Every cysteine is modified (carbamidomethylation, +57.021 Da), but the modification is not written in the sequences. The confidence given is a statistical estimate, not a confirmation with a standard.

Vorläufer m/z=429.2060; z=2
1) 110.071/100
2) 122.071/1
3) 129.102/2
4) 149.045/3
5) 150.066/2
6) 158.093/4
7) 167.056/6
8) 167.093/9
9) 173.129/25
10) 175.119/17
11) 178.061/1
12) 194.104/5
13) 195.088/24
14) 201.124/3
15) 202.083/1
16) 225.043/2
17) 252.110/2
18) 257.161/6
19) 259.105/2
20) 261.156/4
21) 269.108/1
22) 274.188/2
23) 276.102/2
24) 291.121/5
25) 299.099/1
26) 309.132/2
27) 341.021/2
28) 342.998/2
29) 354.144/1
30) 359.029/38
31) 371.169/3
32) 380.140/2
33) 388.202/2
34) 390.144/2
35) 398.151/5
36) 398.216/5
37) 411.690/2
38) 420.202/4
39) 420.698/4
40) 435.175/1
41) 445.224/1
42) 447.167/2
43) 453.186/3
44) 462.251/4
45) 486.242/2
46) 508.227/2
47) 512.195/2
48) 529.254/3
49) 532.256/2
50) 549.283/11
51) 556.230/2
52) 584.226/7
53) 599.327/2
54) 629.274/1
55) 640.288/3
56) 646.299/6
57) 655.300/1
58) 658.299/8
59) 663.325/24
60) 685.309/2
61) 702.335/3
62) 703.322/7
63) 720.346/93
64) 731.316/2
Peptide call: HGNSGMVR
Probability correct: 99%
Alternatives: n/a
Modifications: none; Calculated mass: 856.3974 Da; Precursor mass error: +0.1 ppm; Backbone bonds with an ion: 7 of 7; Protein's organism: Homo sapiens; Termini: one end was not made by the enzyme; Order taken from the database: none
Peaks accounted for:
1) 110.071/100 (imm. H)
2) 122.071/1 (unassigned)
3) 129.102/2 (unassigned)
4) 149.045/3 (unassigned)
5) 150.066/2 (unassigned)
6) 158.093/4 (y1-NH3)
7) 167.056/6 (unassigned)
8) 167.093/9 (a2)
9) 173.129/25 (unassigned)
10) 175.119/17 (y1)
11) 178.061/1 (unassigned)
12) 194.104/5 (unassigned)
13) 195.088/24 (b2)
14) 201.124/3 (unassigned)
15) 202.083/1 (internal NS)
16) 225.043/2 (unassigned)
17) 252.110/2 (unassigned)
18) 257.161/6 (y2-NH3)
19) 259.105/2 (internal GNS)
20) 261.156/4 (unassigned)
21) 269.108/1 (unassigned)
22) 274.188/2 (y2)
23) 276.102/2 (internal SGM)
24) 291.121/5 (b3-H2O)
25) 299.099/1 (unassigned)
26) 309.132/2 (b3)
27) 341.021/2 (unassigned)
28) 342.998/2 (unassigned)
29) 354.144/1 (unassigned)
30) 359.029/38 (unassigned)
31) 371.169/3 (unassigned)
32) 380.140/2 (unassigned)
33) 388.202/2 (y3-NH3)
34) 390.144/2 (internal NSGM)
35) 398.151/5 (unassigned)
36) 398.216/5 (unassigned)
37) 411.690/2 (unassigned)
38) 420.202/4 (p-H2O 2+)
39) 420.698/4 (p-NH3 2+)
40) 435.175/1 (b5-H2O)
41) 445.224/1 (y4-NH3)
42) 447.167/2 (unassigned)
43) 453.186/3 (b5)
44) 462.251/4 (y4)
45) 486.242/2 (unassigned)
46) 508.227/2 (unassigned)
47) 512.195/2 (unassigned)
48) 529.254/3 (unassigned)
49) 532.256/2 (y5-NH3)
50) 549.283/11 (y5)
51) 556.230/2 (a6)
52) 584.226/7 (b6)
53) 599.327/2 (unassigned)
54) 629.274/1 (unassigned)
55) 640.288/3 (unassigned)
56) 646.299/6 (y6-NH3)
57) 655.300/1 (unassigned)
58) 658.299/8 (unassigned)
59) 663.325/24 (y6)
60) 685.309/2 (unassigned)
61) 702.335/3 (y7-H2O)
62) 703.322/7 (y7-NH3)
63) 720.346/93 (y7)
64) 731.316/2 (unassigned)

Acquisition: The sample was obtained from Homo sapiens. Experimental condition: strain: HEK293T; material: cells; genotype: control vector; treatment: control (empty vector); extract: anti-Flag immunoprecipitation. The digest was prepared with trypsin. Instrument: Orbitrap Fusion Lumos (fragmentation by HCD).